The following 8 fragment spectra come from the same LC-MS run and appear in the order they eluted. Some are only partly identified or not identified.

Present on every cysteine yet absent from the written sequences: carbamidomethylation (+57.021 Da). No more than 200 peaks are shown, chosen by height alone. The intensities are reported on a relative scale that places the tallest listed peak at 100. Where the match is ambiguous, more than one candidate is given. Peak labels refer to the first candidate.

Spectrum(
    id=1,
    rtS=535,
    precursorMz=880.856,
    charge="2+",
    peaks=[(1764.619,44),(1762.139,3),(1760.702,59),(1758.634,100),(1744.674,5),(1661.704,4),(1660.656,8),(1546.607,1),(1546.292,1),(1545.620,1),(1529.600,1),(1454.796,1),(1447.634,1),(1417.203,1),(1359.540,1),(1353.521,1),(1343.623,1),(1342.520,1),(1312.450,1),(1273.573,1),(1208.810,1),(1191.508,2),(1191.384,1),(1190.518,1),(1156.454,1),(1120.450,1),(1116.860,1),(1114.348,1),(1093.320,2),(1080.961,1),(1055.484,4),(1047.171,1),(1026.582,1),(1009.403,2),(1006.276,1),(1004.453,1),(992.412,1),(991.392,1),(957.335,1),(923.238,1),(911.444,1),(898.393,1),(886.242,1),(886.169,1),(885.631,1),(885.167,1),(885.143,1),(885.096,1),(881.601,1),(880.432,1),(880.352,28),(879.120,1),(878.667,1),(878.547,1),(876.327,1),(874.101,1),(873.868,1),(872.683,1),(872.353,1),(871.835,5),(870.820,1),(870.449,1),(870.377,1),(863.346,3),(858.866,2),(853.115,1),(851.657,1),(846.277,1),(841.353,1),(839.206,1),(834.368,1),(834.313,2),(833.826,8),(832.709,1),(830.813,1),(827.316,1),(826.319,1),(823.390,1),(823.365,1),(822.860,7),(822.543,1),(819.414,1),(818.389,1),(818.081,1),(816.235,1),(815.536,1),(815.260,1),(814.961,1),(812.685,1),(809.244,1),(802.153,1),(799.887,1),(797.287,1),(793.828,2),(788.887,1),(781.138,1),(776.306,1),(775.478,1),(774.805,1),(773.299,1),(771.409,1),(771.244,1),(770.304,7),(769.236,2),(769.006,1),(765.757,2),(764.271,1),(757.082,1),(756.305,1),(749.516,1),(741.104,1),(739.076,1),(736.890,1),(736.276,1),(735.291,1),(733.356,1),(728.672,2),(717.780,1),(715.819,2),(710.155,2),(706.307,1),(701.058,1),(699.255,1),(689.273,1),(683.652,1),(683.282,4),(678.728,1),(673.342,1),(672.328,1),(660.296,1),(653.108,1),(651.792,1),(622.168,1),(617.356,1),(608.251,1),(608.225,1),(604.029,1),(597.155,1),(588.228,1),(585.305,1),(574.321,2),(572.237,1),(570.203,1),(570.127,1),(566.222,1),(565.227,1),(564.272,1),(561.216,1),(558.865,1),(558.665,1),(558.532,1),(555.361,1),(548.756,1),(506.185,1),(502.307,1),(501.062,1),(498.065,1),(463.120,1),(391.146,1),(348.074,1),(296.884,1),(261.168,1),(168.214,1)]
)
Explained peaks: 683.282 [y7+], 770.304 [y8+], 1545.620 [y15+], 773.299 [y15++], 735.291 [b7+], 863.346 [b8+], 991.392 [b9+], 585.305 [y7-H3PO4+], 672.328 [y8-H3PO4+], 1009.403 [y10-NH3+], 1273.573 [y13-H3PO4+], 1353.521 [y13-H2O+], 1447.634 [y15-H3PO4+], 588.228 [b6-H2O+], 871.835 [parent-H2O++], 872.353 [parent-NH3++], 1760.702 [parent+]
Best candidate: SQSSDTEQQSPTS[+79.9663]GGGK
Reliability: 0.60
Lower-ranked matches: SQSSDTEQQSPT[+79.9663]SGGGK (prob. 0.25); SQSSDTEQQS[+79.9663]PTSGGGK (prob. 0.05)

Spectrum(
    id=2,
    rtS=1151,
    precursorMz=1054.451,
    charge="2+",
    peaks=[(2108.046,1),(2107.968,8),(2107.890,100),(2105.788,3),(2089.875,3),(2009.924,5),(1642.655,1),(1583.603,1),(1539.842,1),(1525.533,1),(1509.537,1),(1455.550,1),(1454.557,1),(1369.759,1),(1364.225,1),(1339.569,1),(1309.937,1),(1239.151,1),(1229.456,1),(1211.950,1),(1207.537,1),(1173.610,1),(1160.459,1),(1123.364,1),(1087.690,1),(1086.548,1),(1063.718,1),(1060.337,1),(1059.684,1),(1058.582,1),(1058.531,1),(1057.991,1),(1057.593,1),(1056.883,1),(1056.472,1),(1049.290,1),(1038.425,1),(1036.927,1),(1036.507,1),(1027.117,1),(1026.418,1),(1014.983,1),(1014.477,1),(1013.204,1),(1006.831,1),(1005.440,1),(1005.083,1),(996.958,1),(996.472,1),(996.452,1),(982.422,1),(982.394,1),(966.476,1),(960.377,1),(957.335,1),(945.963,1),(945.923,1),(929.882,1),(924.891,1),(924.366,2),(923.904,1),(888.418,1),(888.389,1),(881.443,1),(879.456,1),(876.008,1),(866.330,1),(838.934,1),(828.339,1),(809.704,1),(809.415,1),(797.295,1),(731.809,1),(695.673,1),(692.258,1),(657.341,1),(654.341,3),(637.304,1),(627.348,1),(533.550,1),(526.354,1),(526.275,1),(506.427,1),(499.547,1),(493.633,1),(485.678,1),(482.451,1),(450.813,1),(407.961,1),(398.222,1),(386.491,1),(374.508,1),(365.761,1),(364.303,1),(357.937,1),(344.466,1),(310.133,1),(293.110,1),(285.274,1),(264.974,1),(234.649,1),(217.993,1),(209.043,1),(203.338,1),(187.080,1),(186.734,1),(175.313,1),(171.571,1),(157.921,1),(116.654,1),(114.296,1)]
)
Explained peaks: 692.258 [y6+], 888.389 [y8+], 1229.456 [y11+], 1454.557 [y13+], 924.366 [y16++], 398.222 [b3+], 526.275 [b4+], 654.341 [b5+], 879.456 [b7+], 966.476 [b8+], 637.304 [b5-NH3+], 1642.655 [b13-NH3+], 1005.440 [parent-H3PO4++], 2107.890 [parent+], 1455.550 [y13+ M+1]
Best candidate: FIHQQPQSSS[+79.9663]PVY[+79.9663]GSSAK
Reliability: 0.10
Lower-ranked matches: FIHQQPQSS[+79.9663]S[+79.9663]PVYGSSAK (prob. 0.05); FIHQQPQSSS[+79.9663]PVYGSS[+79.9663]AK (prob. 0.05); FIHQQPQSSS[+79.9663]PVYGS[+79.9663]SAK (prob. 0.05)

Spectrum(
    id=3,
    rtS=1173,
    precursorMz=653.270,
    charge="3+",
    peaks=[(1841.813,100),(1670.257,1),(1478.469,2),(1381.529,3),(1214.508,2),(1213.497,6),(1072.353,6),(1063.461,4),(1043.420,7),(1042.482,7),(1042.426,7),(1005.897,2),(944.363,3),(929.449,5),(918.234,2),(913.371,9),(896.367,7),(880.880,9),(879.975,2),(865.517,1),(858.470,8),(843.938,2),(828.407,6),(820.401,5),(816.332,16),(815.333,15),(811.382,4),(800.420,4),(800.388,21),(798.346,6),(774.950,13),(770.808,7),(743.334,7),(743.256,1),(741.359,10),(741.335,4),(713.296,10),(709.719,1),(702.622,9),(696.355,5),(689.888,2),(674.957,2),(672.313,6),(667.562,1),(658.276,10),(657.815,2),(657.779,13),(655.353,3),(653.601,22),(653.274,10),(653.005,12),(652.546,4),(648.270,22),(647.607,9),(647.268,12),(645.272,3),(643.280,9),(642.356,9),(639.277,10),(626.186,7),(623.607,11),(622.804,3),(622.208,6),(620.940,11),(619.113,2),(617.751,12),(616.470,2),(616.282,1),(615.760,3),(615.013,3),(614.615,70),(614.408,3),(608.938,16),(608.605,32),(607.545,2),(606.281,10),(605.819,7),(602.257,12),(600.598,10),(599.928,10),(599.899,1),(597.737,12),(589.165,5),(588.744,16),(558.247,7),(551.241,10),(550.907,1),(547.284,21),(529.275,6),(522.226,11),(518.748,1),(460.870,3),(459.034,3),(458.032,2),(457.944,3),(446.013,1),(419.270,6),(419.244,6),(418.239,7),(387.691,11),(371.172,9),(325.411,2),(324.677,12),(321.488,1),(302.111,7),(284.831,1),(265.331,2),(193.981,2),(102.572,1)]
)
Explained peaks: 418.239 [y4+], 547.284 [y5+], 815.333 [y7+], 741.335 [b5+], 371.172 [b5++], 798.346 [b6+], 913.371 [b7+], 1042.426 [b8+], 529.275 [y5-H2O+], 880.880 [y15-H3PO4++], 896.367 [b7-NH3+], 647.268 [parent-H2O+++], 653.274 [parent+++], 647.607 [parent-H2O+++ M+1]
Best candidate: VY[+79.9663]RIEGDETS[+79.9663]TEAATR
Reliability: 0.50
Lower-ranked matches: VY[+79.9663]RIEGDETST[+79.9663]EAATR (prob. 0.30); VY[+79.9663]RIEGDET[+79.9663]STEAATR (prob. 0.05)

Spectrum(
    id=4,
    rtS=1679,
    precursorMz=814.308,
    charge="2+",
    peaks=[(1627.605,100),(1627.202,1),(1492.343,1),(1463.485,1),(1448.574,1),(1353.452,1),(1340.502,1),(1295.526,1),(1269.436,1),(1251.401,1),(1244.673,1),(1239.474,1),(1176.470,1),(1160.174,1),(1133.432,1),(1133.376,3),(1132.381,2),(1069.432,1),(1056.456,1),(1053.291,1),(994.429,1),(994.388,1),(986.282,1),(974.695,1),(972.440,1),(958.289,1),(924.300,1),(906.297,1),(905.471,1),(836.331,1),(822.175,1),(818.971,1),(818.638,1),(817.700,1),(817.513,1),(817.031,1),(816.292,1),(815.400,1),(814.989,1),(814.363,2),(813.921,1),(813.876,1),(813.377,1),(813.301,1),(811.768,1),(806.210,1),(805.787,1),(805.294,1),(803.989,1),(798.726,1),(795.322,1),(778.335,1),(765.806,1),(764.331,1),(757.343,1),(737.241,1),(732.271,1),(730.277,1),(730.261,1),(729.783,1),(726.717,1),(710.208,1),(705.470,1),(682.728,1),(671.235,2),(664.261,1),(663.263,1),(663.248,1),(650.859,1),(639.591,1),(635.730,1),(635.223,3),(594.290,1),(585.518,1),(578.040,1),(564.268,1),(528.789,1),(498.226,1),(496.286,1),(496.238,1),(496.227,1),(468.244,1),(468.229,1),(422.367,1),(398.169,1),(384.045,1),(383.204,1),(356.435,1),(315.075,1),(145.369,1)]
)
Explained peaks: 663.248 [y4+], 1132.381 [y7+], 1269.436 [y8+], 635.223 [y8++], 1340.502 [y9+], 496.238 [b5+], 836.331 [b7+], 1463.485 [b11-H2O+], 805.294 [parent-H2O++], 805.787 [parent-NH3++], 1627.605 [parent+], 635.730 [y8++ M+1]
Best candidate: VGMAHPY[+79.9663]ES[+79.9663]WYK
Reliability: 0.55
Lower-ranked matches: VGMAHPY[+79.9663]ESWY[+79.9663]K (prob. 0.30); VGMAHPYES[+79.9663]WY[+79.9663]K (prob. 0.05)

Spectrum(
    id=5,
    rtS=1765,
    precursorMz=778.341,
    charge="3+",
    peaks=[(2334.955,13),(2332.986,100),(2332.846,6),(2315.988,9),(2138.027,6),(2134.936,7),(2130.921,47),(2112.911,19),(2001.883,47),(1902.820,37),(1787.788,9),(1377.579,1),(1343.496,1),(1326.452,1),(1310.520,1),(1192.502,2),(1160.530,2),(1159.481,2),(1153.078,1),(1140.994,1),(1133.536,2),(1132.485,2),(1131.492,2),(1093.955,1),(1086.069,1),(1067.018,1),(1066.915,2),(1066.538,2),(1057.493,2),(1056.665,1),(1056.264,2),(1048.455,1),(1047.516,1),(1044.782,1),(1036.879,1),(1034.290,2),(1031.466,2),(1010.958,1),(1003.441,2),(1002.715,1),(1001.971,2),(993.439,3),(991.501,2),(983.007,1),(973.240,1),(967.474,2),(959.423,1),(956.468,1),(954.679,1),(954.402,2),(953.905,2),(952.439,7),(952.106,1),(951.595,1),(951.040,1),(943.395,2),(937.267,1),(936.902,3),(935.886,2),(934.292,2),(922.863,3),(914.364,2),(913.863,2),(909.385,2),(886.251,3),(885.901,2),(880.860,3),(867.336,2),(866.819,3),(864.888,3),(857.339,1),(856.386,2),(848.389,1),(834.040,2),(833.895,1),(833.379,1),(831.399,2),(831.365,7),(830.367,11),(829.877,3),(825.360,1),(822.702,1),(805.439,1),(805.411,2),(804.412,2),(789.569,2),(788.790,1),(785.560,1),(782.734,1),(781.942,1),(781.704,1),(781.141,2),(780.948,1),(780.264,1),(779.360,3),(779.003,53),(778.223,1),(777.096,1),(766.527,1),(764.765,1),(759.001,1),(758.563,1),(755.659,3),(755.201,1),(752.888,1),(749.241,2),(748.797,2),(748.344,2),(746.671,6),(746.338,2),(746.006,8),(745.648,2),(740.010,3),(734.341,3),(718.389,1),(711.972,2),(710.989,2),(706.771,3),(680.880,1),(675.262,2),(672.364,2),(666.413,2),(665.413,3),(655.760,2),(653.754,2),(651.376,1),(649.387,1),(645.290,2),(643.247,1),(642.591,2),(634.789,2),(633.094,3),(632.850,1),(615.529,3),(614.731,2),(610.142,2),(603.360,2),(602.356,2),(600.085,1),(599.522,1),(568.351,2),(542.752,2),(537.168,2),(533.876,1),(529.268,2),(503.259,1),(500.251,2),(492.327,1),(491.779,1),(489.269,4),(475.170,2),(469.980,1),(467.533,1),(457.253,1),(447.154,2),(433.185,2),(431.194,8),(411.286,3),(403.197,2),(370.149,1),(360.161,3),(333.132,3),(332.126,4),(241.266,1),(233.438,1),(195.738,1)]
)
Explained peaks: 489.269 [y5+], 602.356 [y6+], 804.412 [y8+], 829.877 [y14++], 1787.788 [y15+], 1902.820 [y16+], 2001.883 [y17+], 2130.921 [y18+], 1131.492 [y19++], 332.126 [b3+], 431.194 [b4+], 675.262 [b6+], 922.863 [b15++], 1093.955 [b19++], 885.901 [y15-NH3++], 943.395 [y16-NH3++], 2112.911 [y18-H2O+], 634.789 [b11-H2O++], 857.339 [b14-H2O++], 913.863 [b15-H2O++], 360.161 [internal-MEV], 500.251 [internal-VDER], 805.411 [y8+ M+1], 914.364 [b15-H2O++ M+1]
Best candidate: AMEVDERPTEQY[+79.9663]SDIGGLDK
Reliability: 0.80
Lower-ranked matches: AMEVDERPT[+79.9663]EQYSDIGGLDK (prob. 0.15)

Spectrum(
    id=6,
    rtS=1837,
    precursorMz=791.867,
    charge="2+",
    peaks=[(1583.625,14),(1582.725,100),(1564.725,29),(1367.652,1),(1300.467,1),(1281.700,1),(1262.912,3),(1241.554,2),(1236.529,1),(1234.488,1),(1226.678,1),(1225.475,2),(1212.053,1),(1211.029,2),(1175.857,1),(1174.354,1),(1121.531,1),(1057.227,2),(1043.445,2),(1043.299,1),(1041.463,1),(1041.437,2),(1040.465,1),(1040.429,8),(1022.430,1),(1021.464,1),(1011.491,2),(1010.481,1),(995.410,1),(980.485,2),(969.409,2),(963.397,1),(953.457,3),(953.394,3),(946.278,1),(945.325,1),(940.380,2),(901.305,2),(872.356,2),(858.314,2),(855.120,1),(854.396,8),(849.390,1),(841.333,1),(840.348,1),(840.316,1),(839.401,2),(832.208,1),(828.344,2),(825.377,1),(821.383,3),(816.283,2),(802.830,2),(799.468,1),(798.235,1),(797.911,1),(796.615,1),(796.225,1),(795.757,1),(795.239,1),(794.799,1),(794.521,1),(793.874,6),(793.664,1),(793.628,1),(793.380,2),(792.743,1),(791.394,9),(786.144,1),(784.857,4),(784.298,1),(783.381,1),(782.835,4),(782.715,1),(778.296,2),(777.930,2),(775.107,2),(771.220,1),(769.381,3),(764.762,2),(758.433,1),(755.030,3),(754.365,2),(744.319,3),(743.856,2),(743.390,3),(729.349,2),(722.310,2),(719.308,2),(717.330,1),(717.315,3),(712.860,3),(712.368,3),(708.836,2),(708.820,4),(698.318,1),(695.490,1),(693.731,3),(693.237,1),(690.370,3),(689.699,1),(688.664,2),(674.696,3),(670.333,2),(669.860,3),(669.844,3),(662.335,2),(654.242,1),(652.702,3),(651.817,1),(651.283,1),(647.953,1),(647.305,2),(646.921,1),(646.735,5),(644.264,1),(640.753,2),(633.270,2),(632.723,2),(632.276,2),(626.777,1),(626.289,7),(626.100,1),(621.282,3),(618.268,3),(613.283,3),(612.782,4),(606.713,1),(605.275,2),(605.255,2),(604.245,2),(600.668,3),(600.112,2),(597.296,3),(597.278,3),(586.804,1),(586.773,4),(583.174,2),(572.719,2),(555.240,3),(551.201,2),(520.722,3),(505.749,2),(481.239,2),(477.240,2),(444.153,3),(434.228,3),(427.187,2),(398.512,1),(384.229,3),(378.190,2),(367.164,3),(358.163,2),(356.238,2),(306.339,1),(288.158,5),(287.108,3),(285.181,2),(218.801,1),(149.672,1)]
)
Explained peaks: 604.245 [y4+], 717.330 [y5+], 854.396 [y6+], 953.457 [y7+], 477.240 [y7++], 1010.481 [y8+], 505.749 [y8++], 669.844 [y11++], 358.163 [b3+], 729.349 [b7+], 1121.531 [y9-NH3+], 427.187 [b4-H2O+], 555.240 [b5-H2O+], 849.390 [b8-NH3+], 481.239 [b9-H2O++]
Best candidate: EDISQGVHISVY[+79.9663]R
Reliability: 0.80
Lower-ranked matches: EDISQGVHIS[+79.9663]VYR (prob. 0.10)

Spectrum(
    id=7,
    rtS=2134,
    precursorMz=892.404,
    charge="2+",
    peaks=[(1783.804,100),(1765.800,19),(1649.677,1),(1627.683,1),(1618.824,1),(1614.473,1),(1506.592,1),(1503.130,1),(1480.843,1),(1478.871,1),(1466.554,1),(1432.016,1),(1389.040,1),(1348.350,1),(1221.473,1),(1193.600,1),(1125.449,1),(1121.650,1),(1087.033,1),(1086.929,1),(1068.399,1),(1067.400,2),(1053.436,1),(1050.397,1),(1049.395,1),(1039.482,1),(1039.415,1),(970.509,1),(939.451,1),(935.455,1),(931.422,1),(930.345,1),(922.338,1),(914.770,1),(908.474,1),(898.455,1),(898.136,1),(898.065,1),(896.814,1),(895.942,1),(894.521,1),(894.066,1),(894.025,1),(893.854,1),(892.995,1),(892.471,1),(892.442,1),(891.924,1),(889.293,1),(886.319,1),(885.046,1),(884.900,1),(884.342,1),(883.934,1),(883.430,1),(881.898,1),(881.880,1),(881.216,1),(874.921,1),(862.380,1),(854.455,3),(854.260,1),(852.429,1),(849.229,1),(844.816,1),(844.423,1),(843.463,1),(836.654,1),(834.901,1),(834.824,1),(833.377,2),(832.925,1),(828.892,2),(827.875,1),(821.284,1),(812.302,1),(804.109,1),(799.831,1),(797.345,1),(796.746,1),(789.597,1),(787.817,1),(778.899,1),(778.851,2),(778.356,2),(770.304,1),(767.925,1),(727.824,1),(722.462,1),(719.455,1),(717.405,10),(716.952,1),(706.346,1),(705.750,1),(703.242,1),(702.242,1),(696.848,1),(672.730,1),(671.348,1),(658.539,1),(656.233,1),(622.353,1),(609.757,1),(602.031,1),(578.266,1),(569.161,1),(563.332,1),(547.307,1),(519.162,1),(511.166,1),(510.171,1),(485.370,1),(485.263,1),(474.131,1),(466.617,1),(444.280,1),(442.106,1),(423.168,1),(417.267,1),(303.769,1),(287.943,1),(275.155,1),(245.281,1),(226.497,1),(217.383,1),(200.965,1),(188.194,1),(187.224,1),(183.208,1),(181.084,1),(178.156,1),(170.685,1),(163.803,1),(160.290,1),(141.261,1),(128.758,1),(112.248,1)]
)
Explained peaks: 563.332 [y4+], 717.405 [y6+], 854.455 [y7+], 727.824 [y11++], 778.356 [y12++], 827.875 [y13++], 702.242 [b5+], 930.345 [b7+], 1067.400 [b8+], 1221.473 [b10+], 1193.600 [y10-H2O+], 1049.395 [b8-H2O+], 1039.415 [a8+], 1783.804 [parent+], 703.242 [b5+ M+1], 778.851 [y12++ M+1], 1050.397 [b8-H2O+ M+1], 1068.399 [b8+ M+1]
Best candidate: EVTY[+79.9663]ELDHPGFQIR
Reliability: 0.80
Lower-ranked matches: EVT[+79.9663]YELDHPGFQIR (prob. 0.05)

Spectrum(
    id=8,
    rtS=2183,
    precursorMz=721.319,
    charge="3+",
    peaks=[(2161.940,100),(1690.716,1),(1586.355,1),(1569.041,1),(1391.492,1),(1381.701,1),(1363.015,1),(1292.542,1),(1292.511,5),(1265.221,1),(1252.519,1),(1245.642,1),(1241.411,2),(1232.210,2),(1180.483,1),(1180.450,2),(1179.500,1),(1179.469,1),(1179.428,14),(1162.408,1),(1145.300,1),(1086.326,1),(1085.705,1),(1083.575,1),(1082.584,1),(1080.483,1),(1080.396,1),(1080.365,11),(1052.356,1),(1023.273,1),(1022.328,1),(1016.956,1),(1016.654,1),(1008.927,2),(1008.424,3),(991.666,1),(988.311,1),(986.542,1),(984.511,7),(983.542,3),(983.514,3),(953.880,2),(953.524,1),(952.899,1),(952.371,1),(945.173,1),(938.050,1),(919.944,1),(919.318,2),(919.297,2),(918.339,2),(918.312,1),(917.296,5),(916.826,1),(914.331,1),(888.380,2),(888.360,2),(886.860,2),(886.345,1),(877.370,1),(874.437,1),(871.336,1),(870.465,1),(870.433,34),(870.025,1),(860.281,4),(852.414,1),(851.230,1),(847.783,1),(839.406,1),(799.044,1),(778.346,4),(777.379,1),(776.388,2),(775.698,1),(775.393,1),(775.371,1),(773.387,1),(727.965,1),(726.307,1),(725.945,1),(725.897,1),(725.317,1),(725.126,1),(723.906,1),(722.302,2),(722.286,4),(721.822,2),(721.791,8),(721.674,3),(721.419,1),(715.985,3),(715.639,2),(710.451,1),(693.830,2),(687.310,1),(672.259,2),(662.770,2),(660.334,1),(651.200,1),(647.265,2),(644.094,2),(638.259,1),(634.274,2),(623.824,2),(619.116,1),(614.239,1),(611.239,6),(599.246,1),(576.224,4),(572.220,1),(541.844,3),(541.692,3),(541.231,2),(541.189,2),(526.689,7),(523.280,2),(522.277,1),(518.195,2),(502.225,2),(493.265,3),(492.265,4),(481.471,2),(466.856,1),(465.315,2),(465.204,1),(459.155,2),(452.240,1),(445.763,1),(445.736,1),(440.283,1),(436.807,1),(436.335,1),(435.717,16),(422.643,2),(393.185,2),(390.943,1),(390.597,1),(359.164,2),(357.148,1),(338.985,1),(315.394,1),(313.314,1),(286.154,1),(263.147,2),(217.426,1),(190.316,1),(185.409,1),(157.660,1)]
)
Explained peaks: 522.277 [y4+], 773.387 [y6+], 870.433 [y7+], 435.717 [y7++], 983.514 [y8+], 492.265 [y8++], 1082.584 [y9+], 1245.642 [y10+], 286.154 [b2+], 860.281 [b6+], 917.296 [b7+], 459.155 [b7++], 1080.365 [b8+], 1179.428 [b9+], 1292.511 [b10+], 886.345 [b14++], 1008.424 [b16++], 599.246 [b5-H2O+], 1162.408 [b9-NH3+], 638.259 [b10-NH3++], 877.370 [b14-H2O++], 715.639 [parent-NH3+++], 2161.940 [parent+], 611.239 [internal-PNHMM], 1008.927 [b16++ M+1]
Best candidate: REDESY[+79.9663]GYVLPNHMMLK
Reliability: 0.90
Lower-ranked matches: REDES[+79.9663]YGYVLPNHMMLK (prob. 0.10)

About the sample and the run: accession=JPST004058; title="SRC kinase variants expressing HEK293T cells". The sample comes from Homo sapiens. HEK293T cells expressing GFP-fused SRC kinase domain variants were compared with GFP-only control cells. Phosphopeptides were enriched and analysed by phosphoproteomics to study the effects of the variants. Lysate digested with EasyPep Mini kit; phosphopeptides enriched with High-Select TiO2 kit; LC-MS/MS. Experimental condition: strain: HEK293T; material: cell lysate; extract: TiO2 phosphopeptide enrichment. Proteolysis was carried out with trypsin.